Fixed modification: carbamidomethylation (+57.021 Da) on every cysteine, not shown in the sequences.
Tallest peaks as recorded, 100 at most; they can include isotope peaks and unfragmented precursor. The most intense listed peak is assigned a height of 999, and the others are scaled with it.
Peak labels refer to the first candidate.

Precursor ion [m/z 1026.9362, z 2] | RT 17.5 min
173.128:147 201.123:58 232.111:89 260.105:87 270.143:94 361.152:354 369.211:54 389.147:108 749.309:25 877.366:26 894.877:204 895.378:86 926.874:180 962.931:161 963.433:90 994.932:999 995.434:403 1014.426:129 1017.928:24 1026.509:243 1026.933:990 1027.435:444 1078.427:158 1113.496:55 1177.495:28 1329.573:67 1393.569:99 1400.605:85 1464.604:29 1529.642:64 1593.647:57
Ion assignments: y8+ = 1078.43, y9+ = 1177.50, y11+ = 1393.57, y12+ = 1464.60, y13+ = 1593.65, y15++ = 926.87, b2+ = 201.12, b3+ = 361.15, y6-CH4SO+ = 749.31, y7-CH4SO+ = 877.37, y8-CH4SO+ = 1014.43, y9-CH4SO+ = 1113.50, y11-CH4SO+ = 1329.57, y12-CH4SO+ = 1400.61, y13-CH4SO+ = 1529.64, y15-CH4SO++ = 894.88, a2+ = 173.13, prec-CH4SO++ = 994.93, prec-H2O++ = 1017.93, prec++ = 1026.93, internal CVE = 389.15, y15-CH4SO++ isotope = 895.38, prec-CH4SO++ isotope = 995.43, prec++ isotope = 1027.44
Candidate: TVCVEASEVHQM[+15.9949]EQM[+15.9949]DK, 0.90
Mods: oxidation on M12 and oxidation on M15; Formula: C81H133N23O33S3; Error: -1.0 ppm; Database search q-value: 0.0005; Neutral mass: 2051.858 Da; Order taken from the database: T1-V2, S7-E8, H10-K17

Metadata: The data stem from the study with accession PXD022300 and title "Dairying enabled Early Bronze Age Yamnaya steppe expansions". Sample details: organism: Homo sapiens; material: dental calculus (ancient). Enzyme used for proteolysis: trypsin. Source instrument: Q Exactive HF.